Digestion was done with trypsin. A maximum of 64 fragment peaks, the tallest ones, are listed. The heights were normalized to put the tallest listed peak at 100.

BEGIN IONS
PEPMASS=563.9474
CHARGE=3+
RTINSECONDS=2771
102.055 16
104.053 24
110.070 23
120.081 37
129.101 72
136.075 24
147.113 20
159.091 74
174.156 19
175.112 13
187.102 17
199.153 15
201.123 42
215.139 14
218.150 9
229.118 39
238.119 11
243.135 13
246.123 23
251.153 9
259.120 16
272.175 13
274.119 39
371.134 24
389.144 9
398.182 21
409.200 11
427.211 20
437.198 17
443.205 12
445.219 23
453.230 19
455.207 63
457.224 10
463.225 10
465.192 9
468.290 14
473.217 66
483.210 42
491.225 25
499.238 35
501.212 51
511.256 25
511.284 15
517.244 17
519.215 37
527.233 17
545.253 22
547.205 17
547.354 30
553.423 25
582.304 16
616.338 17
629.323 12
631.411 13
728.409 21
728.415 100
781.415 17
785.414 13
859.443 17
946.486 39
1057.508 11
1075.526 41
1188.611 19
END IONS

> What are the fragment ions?
102.055 immonium E | 104.053 immonium M | 110.070 immonium H | 129.101 y1-H2O | 136.075 immonium Y | 147.113 y1 | 159.091 immonium W | 201.123 a2 | 218.150 y2 | 229.118 b2 | 371.134 DSW-H2O internal | 389.144 DSW internal | 398.182 PYH internal | 468.290 y4 | 582.304 PYHIA internal | 728.409 y6 | 859.443 y7 | 946.486 y8 | 1057.508 y9-H2O | 1075.526 y9 | 1188.611 y10

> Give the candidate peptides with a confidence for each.
LDSWIESMPYHIAK (confidence 0.99)